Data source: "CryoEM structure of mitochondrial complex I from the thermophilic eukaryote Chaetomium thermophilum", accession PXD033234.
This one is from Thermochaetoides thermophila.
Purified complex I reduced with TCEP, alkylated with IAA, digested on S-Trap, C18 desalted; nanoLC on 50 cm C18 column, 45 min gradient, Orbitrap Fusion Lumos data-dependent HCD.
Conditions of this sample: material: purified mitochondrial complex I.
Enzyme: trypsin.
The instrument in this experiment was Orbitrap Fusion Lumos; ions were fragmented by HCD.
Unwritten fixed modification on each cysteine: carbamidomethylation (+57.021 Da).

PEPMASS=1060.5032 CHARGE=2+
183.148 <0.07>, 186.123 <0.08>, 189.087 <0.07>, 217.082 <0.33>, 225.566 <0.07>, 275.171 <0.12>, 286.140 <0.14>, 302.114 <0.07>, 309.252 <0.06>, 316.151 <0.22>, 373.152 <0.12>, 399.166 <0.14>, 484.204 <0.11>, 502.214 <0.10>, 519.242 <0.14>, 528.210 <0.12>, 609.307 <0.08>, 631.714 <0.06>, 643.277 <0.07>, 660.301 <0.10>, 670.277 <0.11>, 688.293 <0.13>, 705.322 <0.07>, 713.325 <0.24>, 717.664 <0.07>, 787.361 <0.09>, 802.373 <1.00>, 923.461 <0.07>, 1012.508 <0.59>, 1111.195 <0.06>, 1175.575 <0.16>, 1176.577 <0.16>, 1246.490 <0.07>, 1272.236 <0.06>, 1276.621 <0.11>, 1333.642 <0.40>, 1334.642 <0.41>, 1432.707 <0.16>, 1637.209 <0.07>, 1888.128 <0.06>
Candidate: SEVADWVGTYPLPWDEGKA, probability 99%
Mods: none; Molecular formula: C98H138N22O31; Error: +0.9 ppm; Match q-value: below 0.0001
Interpreted peaks: 186.123 -> internal GK, 189.087 -> a2, 217.082 -> b2, 275.171 -> y3, 286.140 -> internal VAD, 302.114 -> internal DW, 316.151 -> b3, 373.152 -> internal ADW, 399.166 -> internal PWD, 484.204 -> b5-H2O, 502.214 -> b5, 519.242 -> y5, 528.210 -> internal PWDE, 609.307 -> internal PLPWD, 660.301 -> a6, 670.277 -> b6-H2O, 688.293 -> b6, 705.322 -> y6, 713.325 -> internal PWDEGK, 787.361 -> b7, 802.373 -> y7, 1012.508 -> y9, 1175.575 -> y10, 1176.577 -> y10 isotope, 1276.621 -> y11, 1333.642 -> y12, 1334.642 -> y12 isotope, 1432.707 -> y13